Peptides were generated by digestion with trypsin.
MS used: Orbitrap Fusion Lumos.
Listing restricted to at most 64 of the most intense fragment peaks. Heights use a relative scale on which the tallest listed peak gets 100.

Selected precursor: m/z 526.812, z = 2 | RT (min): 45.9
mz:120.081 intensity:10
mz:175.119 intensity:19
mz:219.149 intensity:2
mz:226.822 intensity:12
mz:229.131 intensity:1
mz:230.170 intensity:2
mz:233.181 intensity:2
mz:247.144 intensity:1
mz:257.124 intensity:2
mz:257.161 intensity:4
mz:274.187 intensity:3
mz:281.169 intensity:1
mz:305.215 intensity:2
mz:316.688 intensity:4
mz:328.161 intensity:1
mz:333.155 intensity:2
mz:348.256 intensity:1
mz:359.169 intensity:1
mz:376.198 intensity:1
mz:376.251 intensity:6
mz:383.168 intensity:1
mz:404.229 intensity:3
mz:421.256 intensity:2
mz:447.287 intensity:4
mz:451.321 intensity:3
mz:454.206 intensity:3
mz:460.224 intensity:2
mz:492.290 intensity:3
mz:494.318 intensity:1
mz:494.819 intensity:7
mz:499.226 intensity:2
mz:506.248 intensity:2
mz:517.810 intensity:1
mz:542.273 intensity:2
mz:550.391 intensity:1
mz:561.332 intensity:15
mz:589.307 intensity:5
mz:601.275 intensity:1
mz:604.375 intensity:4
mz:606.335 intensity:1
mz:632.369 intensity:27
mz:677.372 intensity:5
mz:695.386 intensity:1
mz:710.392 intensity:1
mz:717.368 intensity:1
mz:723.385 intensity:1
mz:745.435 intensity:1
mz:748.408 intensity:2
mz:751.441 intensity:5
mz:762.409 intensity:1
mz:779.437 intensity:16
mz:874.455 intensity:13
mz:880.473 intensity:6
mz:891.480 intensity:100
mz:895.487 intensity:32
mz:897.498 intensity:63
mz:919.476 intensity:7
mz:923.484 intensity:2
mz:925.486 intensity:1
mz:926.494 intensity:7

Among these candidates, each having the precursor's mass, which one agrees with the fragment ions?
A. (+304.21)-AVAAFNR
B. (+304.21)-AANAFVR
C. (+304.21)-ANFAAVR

Option B. b and y ions matched to peaks: 3 for A, 11 for B and 5 for C.

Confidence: 0.99
Fragment ions:
* 120.081 = imm. F
* 175.119 = y1
* 257.124 = int. ANA
* 257.161 = y2-NH3
* 274.187 = y2
* 305.215 = intact tag
* 333.155 = int. NAF
* 348.256 = a1
* 376.251 = b1
* 404.229 = y3-NH3
* 421.256 = y3
* 447.287 = b2
* 492.290 = y4
* 517.810 = prec-H2O^2+
* 561.332 = b3
* 589.307 = y5-NH3
* 604.375 = a4
* 606.335 = y5
* 632.369 = b4
* 677.372 = y6
* 751.441 = a5
* 762.409 = b5-NH3
* 779.437 = b5